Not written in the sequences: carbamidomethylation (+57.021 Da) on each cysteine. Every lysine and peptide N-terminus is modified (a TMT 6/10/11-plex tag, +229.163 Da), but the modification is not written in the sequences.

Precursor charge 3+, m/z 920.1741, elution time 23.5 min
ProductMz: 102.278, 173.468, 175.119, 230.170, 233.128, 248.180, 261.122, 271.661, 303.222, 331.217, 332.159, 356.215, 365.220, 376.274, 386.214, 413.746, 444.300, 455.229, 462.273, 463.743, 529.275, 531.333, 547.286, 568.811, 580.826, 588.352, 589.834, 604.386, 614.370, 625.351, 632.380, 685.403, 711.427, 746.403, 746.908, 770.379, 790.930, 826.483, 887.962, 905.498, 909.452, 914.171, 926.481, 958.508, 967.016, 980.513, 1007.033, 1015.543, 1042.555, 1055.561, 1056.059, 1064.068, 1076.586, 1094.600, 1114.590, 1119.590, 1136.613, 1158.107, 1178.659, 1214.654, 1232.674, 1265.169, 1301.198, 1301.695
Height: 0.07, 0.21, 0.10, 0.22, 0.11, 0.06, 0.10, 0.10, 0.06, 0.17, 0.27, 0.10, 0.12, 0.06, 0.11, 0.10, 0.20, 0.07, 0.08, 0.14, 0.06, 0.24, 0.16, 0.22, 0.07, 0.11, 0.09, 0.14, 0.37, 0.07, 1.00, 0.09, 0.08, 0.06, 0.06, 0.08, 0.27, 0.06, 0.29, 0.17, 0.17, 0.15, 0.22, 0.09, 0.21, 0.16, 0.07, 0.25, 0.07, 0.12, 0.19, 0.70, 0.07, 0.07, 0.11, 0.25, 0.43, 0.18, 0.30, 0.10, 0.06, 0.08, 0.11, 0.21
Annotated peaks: 632.380 = b4, 1064.068 = y20(2+), 1136.613 = y10, 614.370 = b4-H2O, 1178.659 = b10, 790.930 = y14(2+), 332.159 = internal PYA, 1119.590 = y10-NH3, 1015.543 = y19(2+), 531.333 = b3, 568.811 = y10(2+), 926.481 = y8, 230.170 = cleaved tag, 967.016 = y18(2+), 444.300 = b2, 1056.059 = y20-NH3(2+)+i, 1158.107 = y22(2+), 909.452 = y8-NH3, 331.217 = b1, 547.286 = internal PPPPGT, 914.171 = parent-H2O(3+), 604.386 = a4, 463.743 = y8(2+), 1055.561 = y20-NH3(2+), 365.220 = internal PIPG, 386.214 = y3, 1114.590 = y21(2+), 233.128 = internal PY-CO, 271.661 = y4(2+), 175.119 = y1, 1214.654 = y23(2+), 261.122 = internal PY, 958.508 = y18-NH3(2+), 711.427 = b5-H2O, 625.351 = y11(2+), 455.229 = y8-NH3(2+), 1007.033 = y19-NH3(2+), 826.483 = b6, 1232.674 = y11-NH3, 303.222 = a1
Rank 1: TISTPPPPGTPYALPIPGTERPNR, probability 0.99
Modified residues: only the fixed ones | Elemental formula: C122[13C]4H201N32[15N]O36 | Theoretical neutral mass: 2757.5017 Da | Explained intensity: 76% | Protein's organism: Chaetomium thermophilum | Measured neutral mass: 2757.500 Da

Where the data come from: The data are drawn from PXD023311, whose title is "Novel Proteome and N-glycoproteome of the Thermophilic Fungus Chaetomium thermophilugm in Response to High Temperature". Organism: Thermochaetoides thermophila. The sample: strain: CGMCC 3.17990; material: mycelium; medium: CCM medium; time: 3 days growth; temperature: 30, 50 and 55 °C mixed in one TMT set; fraction: 10. Protein cleavage by trypsin. Measured on Q Exactive Plus (HCD).